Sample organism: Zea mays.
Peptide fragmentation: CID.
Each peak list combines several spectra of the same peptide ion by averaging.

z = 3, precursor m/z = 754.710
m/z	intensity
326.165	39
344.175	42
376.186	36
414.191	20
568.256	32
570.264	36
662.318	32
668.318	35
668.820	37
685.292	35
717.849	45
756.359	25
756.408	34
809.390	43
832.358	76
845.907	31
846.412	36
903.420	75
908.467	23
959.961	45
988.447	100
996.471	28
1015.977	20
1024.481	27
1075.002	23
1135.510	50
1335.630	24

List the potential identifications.
LTEIDGQAVSLFGVFDGHGGSR, 99%

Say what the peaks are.
b3-H2O 326.165, b3 344.175, y4 376.186, internal IDGQ 414.191, y11++ 568.256, y6 570.264, y13++ 668.318, y13++ isotope 668.820, y7 685.292, y14++ 717.849, y8 832.358, y17++ 845.907, y17++ isotope 846.412, y18++ 903.420, y19++ 959.961, y10 988.447, y20++ 1024.481, y21++ 1075.002, y11 1135.510, y13 1335.630

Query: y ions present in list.
y4, y6, y7, y8, y10, y11, y13, y14, y17, y18, y19, y20 and y21.

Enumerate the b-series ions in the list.
b3.

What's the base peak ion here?
The m/z 988.447 peak is y10, meaning the last 10 residues (GVFDGHGGSR), charge 1+.